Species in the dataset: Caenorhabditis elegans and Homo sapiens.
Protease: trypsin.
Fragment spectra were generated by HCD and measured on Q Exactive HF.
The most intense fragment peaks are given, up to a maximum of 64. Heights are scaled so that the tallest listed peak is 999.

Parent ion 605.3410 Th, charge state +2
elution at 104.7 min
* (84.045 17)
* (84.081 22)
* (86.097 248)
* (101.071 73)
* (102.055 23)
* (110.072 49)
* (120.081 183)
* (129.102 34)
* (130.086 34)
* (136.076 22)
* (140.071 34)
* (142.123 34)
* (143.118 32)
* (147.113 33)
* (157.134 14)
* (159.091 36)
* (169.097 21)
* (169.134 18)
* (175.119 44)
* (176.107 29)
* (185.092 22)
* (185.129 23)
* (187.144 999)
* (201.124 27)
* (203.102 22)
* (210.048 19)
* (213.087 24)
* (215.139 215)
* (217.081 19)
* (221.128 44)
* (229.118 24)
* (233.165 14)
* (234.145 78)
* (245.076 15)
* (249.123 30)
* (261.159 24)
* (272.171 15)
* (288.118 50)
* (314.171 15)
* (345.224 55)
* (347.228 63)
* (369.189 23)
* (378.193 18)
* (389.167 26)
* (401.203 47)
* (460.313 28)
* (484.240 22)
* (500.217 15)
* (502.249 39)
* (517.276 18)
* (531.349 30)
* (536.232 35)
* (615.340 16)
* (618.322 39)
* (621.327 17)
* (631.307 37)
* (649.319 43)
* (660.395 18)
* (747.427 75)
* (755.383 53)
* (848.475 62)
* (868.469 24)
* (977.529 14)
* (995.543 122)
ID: TIFTSEALISK
Probability: 0.99
Chemical formula: C55H92N12O18 | Calculated monoisotopic mass: 1208.6653 Da | Matched intensity: 73% | Protein: long-chain-fatty-acid--CoA ligase (acs-17, A0A4V0ING4) | Observed mass: 1208.667 Da | Order not shown by the fragments: T1-I2
Ions assigned:
| m/z | ion |
|---|---|
| 84.045 | imm(E-H2O) |
| 84.081 | imm(K-NH3) |
| 86.097 | imm(L/I) |
| 102.055 | imm(E) |
| 120.081 | imm(F) |
| 129.102 | y1-H2O |
| 130.086 | y1-NH3 |
| 147.113 | y1 |
| 157.134 | int AL-CO |
| 185.129 | int AL |
| 187.144 | a2 |
| 201.124 | int IS |
| 215.139 | b2 |
| 217.081 | int SE |
| 221.128 | int FT-CO |
| 233.165 | int IF-CO |
| 234.145 | y2 |
| 249.123 | int FT |
| 261.159 | int IF |
| 288.118 | int SEA |
| 314.171 | int EAL |
| 347.228 | y3 |
| 389.167 | int TSEA |
| 401.203 | int SEAL |
| 460.313 | y4 |
| 531.349 | y5 |
| 660.395 | y6 |
| 747.427 | y7 |
| 848.475 | y8 |
| 977.529 | y9-H2O |
| 995.543 | y9 |